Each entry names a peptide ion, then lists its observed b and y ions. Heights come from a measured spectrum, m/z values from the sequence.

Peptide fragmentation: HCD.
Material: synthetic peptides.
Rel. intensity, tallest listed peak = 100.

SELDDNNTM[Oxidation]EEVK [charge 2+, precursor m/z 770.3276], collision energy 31
<peaks>
147.11 ... 18 (y1)
217.08 ... 100 (b2)
246.18 ... 16 (y2)
330.17 ... 7 (b3)
375.22 ... 8 (y3)
445.19 ... 5 (b4)
504.27 ... 14 (y4)
651.30 ... 13 (y5)
662.29 ... 4 (y11(2+))
752.35 ... 23 (y6)
866.39 ... 14 (y7)
980.44 ... 16 (y8)
1095.46 ... 23 (y9)
1210.49 ... 39 (y10)
1323.57 ... 13 (y11)
</peaks>

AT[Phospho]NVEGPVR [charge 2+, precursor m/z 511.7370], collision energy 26
<peaks>
175.12 ... 9 (y1)
253.06 ... 5 (b2)
328.69 ... 2 (y6(2+))
367.10 ... 2 (b3)
371.24 ... 10 (y3)
385.71 ... 2 (y7(2+))
428.26 ... 74 (y4)
466.17 ... 5 (b4)
557.30 ... 100 (y5)
656.37 ... 29 (y6)
770.42 ... 21 (y7)
</peaks>

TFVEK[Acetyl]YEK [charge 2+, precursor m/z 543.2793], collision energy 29
<peaks>
147.11 ... 3 (y1)
249.12 ... 38 (b2)
276.16 ... 2 (y2)
348.19 ... 3 (b3)
419.22 ... 5 (y6(2+))
439.22 ... 8 (y3)
492.76 ... 5 (y7(2+))
609.32 ... 14 (y4)
738.37 ... 38 (y5)
837.44 ... 100 (y6)
984.50 ... 8 (y7)
</peaks>

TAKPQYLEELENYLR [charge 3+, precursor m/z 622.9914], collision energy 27
<peaks>
173.09 ... 12 (b2)
175.12 ... 19 (y1)
263.65 ... 1 (b5(2+))
288.20 ... 14 (y2)
301.19 ... 5 (b3)
345.18 ... 18 (b6(2+))
347.68 ... 2 (y5(2+))
401.73 ... 12 (b7(2+))
404.22 ... 11 (y6(2+))
451.27 ... 19 (y3)
466.25 ... 18 (b8(2+))
468.74 ... 2 (y7(2+))
526.30 ... 16 (b5)
530.77 ... 23 (b9(2+))
533.26 ... 1 (y8(2+))
565.31 ... 63 (y4)
587.31 ... 4 (b10(2+))
589.81 ... 1 (y9(2+))
651.83 ... 2 (b11(2+))
689.36 ... 60 (b6)
694.35 ... 100 (y5)
783.89 ... 5 (y12(2+))
802.45 ... 26 (b7)
807.44 ... 49 (y6)
847.94 ... 13 (y13(2+))
883.46 ... 3 (y14(2+))
931.49 ... 20 (b8)
936.48 ... 41 (y7)
1060.53 ... 34 (b9)
1065.52 ... 38 (y8)
1173.61 ... 4 (b10)
1178.61 ... 3 (y9)
</peaks>

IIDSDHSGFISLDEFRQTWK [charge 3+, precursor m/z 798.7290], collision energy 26
<peaks>
147.11 ... 14 (y1)
227.18 ... 29 (b2)
497.76 ... 14 (y7(2+))
813.92 ... 14 (y13(2+))
857.43 ... 29 (y14(2+))
925.96 ... 29 (y15(2+))
983.48 ... 14 (y16(2+))
1026.99 ... 29 (y17(2+))
1084.51 ... 100 (y18(2+))
1085.53 ... 86 (b10)
</peaks>

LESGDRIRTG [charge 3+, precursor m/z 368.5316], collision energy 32
<peaks>
177.09 ... 8 (y2)
243.13 ... 4 (b2)
301.69 ... 32 (y5(2+))
333.19 ... 11 (y3)
359.20 ... 2 (y6(2+))
387.71 ... 7 (y7(2+))
431.23 ... 100 (y8(2+))
446.27 ... 14 (y4)
495.75 ... 94 (y9(2+))
</peaks>

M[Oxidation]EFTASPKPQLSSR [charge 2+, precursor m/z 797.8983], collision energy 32
<peaks>
175.12 ... 9 (y1)
262.15 ... 3 (y2)
277.09 ... 27 (b2)
349.18 ... 9 (y3)
408.24 ... 2 (y7(2+))
424.15 ... 30 (b3)
456.77 ... 5 (y8(2+))
462.27 ... 5 (y4)
500.28 ... 9 (y9(2+))
525.20 ... 9 (b4)
535.80 ... 5 (y10(2+))
586.33 ... 15 (y11(2+))
590.33 ... 2 (y5)
596.24 ... 4 (b5)
659.86 ... 33 (y12(2+))
683.27 ... 4 (b6)
687.38 ... 60 (y6)
724.38 ... 5 (y13(2+))
815.47 ... 6 (y7)
912.53 ... 100 (y8)
999.56 ... 53 (y9)
1070.60 ... 35 (y10)
1171.64 ... 34 (y11)
1318.71 ... 14 (y12)
1447.75 ... 2 (y13)
</peaks>

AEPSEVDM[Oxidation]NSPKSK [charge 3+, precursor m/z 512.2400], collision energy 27
<peaks>
201.09 ... 20 (b2)
234.14 ... 2 (y2)
404.21 ... 1 (y7(2+))
459.29 ... 4 (y4)
461.72 ... 1 (y8(2+))
511.25 ... 3 (y9(2+))
546.32 ... 1 (y5)
575.77 ... 4 (y10(2+))
619.29 ... 10 (y11(2+))
667.82 ... 100 (y12(2+))
807.40 ... 2 (y7)
922.43 ... 2 (y8)
1021.50 ... 1 (y9)
</peaks>

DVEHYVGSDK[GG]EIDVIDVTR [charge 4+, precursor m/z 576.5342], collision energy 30
<peaks>
175.12 ... 5 (y1)
215.10 ... 6 (b2)
276.17 ... 9 (y2)
302.18 ... 6 (y5(2+))
375.24 ... 22 (y3)
481.20 ... 4 (b4)
490.26 ... 100 (y4)
603.35 ... 32 (y5)
644.27 ... 11 (b5)
651.36 ... 3 (y10(2+))
687.30 ... 7 (b11(2+))
702.41 ... 7 (y6)
743.34 ... 18 (b6)
743.84 ... 6 (b12(2+))
780.90 ... 2 (y13(2+))
800.36 ... 5 (b7)
801.36 ... 27 (b13(2+))
817.44 ... 9 (y7)
850.89 ... 12 (b14(2+))
887.39 ... 4 (b8)
930.53 ... 3 (y8)
1002.42 ... 7 (b9)
1059.57 ... 2 (y9)
1244.55 ... 1 (b10)
</peaks>

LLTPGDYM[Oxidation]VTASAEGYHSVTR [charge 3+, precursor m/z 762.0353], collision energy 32
<peaks>
175.12 ... 2 (y1)
227.18 ... 15 (b2)
300.17 ... 3 (y5(2+))
328.22 ... 3 (b3)
410.21 ... 1 (y7(2+))
462.27 ... 5 (y4)
553.76 ... 4 (y10(2+))
589.28 ... 1 (y11(2+))
599.33 ... 5 (y5)
639.81 ... 3 (y12(2+))
689.34 ... 3 (y13(2+))
762.39 ... 100 (y6)
762.86 ... 2 (y14(2+))
819.41 ... 8 (y7)
844.39 ... 2 (y15(2+))
930.42 ... 4 (y17(2+))
948.45 ... 5 (y8)
978.94 ... 17 (y18(2+))
1019.49 ... 4 (y9)
1029.47 ... 4 (y19(2+))
1106.52 ... 8 (y10)
1107.54 ... 2 (b10)
1177.56 ... 7 (y11)
1178.58 ... 2 (b11)
1278.61 ... 7 (y12)
1377.68 ... 3 (y13)
</peaks>

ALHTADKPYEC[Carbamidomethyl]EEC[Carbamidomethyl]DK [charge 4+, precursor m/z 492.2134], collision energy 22
<peaks>
147.11 ... 7 (y1)
185.13 ... 2 (b2)
211.59 ... 4 (y3(2+))
247.64 ... 2 (b5(2+))
262.14 ... 11 (y2)
276.11 ... 6 (y4(2+))
305.15 ... 3 (b6(2+))
322.19 ... 8 (b3)
340.63 ... 3 (y5(2+))
369.20 ... 5 (b7(2+))
376.19 ... 22 (b10(3+))
417.73 ... 1 (b8(2+))
420.65 ... 19 (y6(2+))
422.17 ... 84 (y3)
423.24 ... 4 (b4)
429.53 ... 21 (b11(3+))
472.55 ... 15 (b12(3+))
494.27 ... 3 (b5)
499.26 ... 20 (b9(2+))
515.56 ... 3 (b13(3+))
548.89 ... 1 (y13(3+))
551.21 ... 98 (y4)
563.78 ... 100 (b10(2+))
594.58 ... 13 (y14(3+))
609.30 ... 8 (b6)
615.23 ... 4 (y9(2+))
632.27 ... 18 (y15(3+))
643.80 ... 92 (b11(2+))
680.26 ... 39 (y5)
708.32 ... 47 (b12(2+))
736.79 ... 4 (y11(2+))
772.31 ... 2 (y12(2+))
772.84 ... 7 (b13(2+))
822.83 ... 1 (y13(2+))
840.29 ... 9 (y6)
</peaks>

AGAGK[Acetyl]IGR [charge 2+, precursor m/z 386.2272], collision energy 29
<peaks>
129.07 ... 41 (b2)
175.12 ... 8 (y1)
200.10 ... 7 (b3)
232.14 ... 32 (y2)
257.12 ... 2 (b4)
258.17 ... 9 (y4(2+))
286.68 ... 14 (y5(2+))
299.17 ... 13 (b7(2+))
322.20 ... 12 (y6(2+))
345.22 ... 58 (y3)
350.71 ... 4 (y7(2+))
427.23 ... 4 (b5)
515.33 ... 20 (y4)
572.35 ... 100 (y5)
643.39 ... 40 (y6)
700.41 ... 41 (y7)
</peaks>

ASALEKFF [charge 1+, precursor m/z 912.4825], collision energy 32
<peaks>
159.08 ... 9 (b2)
166.09 ... 11 (y1)
230.11 ... 66 (b3)
313.15 ... 32 (y2)
343.20 ... 57 (b4)
441.25 ... 66 (y3)
472.24 ... 43 (b5)
570.29 ... 11 (y4)
600.34 ... 17 (b6)
747.40 ... 100 (b7)
</peaks>

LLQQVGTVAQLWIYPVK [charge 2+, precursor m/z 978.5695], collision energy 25
<peaks>
147.11 ... 6 (y1)
227.18 ... 10 (b2)
246.18 ... 1 (y2)
343.23 ... 52 (y3)
355.23 ... 23 (b3)
483.29 ... 34 (b4)
506.30 ... 43 (y4)
582.36 ... 48 (b5)
619.38 ... 12 (y5)
639.38 ... 6 (b6)
740.43 ... 7 (b7)
801.46 ... 3 (y14(2+))
805.46 ... 20 (y6)
839.50 ... 12 (b8)
865.49 ... 11 (y15(2+))
910.54 ... 4 (b9)
918.54 ... 11 (y7)
1038.59 ... 4 (b10)
1046.60 ... 14 (y8)
1117.64 ... 54 (y9)
1151.68 ... 6 (b11)
1216.71 ... 18 (y10)
1317.76 ... 16 (y11)
1337.76 ... 4 (b12)
1374.78 ... 100 (y12)
1450.84 ... 4 (b13)
1473.85 ... 26 (y13)
1601.91 ... 13 (y14)
1613.91 ... 2 (b14)
1729.96 ... 1 (y15)
</peaks>